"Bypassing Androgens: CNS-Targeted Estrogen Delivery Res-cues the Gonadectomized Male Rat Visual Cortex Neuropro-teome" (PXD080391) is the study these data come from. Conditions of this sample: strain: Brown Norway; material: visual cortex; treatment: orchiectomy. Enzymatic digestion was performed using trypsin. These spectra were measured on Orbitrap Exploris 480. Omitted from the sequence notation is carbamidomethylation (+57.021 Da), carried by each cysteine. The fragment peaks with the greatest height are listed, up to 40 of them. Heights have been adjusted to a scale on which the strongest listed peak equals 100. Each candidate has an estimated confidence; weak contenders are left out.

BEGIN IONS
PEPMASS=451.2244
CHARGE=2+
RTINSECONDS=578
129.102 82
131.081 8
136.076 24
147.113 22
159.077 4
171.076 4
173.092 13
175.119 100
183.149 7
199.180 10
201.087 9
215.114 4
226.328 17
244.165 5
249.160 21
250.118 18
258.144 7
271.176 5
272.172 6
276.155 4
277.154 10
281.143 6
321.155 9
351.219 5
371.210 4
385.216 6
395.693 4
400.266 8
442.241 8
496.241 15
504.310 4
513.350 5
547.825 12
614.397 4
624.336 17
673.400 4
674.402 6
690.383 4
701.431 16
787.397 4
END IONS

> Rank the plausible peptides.
1. NYKGYEK (confidence 99%)

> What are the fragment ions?
129.10 is y1-H2O | 136.08 is immonium Y | 147.11 is y1 | 250.12 is a2 | 258.14 is y2-H2O | 276.16 is y2 | 496.24 is y4 | 624.34 is y5 | 787.40 is y6

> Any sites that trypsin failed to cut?
1, C-terminal to K3.